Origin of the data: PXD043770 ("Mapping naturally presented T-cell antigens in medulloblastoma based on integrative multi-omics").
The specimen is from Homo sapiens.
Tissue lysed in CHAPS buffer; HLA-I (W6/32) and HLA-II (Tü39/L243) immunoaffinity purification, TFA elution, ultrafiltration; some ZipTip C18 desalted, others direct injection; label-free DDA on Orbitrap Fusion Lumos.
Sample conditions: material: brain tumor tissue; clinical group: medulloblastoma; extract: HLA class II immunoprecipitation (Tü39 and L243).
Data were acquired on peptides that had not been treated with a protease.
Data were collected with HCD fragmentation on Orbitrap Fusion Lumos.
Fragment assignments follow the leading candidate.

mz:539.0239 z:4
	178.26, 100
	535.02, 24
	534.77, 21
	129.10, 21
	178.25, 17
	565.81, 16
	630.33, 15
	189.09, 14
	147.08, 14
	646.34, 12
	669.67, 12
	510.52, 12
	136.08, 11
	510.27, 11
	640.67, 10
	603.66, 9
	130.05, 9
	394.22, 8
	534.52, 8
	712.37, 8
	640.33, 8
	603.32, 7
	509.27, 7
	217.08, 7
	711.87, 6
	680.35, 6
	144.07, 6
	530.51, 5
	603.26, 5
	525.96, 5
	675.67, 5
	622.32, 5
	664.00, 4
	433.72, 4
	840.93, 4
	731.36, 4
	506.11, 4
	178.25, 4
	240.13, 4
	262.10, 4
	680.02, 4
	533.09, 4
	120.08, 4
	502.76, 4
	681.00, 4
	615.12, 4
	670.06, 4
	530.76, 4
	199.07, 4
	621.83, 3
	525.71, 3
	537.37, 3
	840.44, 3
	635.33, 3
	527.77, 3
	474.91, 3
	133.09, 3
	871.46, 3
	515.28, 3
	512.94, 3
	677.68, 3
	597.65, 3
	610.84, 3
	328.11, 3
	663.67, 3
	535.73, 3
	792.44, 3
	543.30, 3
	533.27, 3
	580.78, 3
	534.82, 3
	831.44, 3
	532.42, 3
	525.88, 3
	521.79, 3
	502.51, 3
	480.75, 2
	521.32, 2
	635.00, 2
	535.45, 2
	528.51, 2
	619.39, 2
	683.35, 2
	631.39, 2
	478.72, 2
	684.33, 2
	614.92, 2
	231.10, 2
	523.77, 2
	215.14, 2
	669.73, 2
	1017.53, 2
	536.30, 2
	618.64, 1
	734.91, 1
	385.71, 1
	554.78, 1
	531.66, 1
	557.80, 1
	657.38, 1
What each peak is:
130.05	y1-NH3
136.08	Imm-Y
147.08	y1
189.09	a2
199.07	b2-H2O
217.08	b2
262.10	y2
328.11	b3-H2O
385.71	y6-NH3++
394.22	y6++
474.91	y11+++
509.27	y8++
510.27	y16++++
510.52	y16++++ isotope
515.28	internal EKEK
534.52	p-H2O++++
534.77	p-NH3++++
535.02	p-NH3++++ isotope
565.81	y9++
603.26	b5
603.32	y14+++
603.66	y14+++ isotope
630.33	y10++
646.34	y15+++
669.67	b16+++
680.02	y16+++
680.35	y16+++ isotope
711.87	y11++
712.37	y11++ isotope
731.36	b6
840.44	y13++
840.93	y13++ isotope
1017.53	y8
Peptide call: DTEKEKYEITEQRKIDQ 99%
PTMs: none; Calculated monoisotopic mass: 2152.0648 Da; Cleavages seen: 12 of 16; Organism: Homo sapiens; Order not shown by the fragments: T10-E11, Q12-I15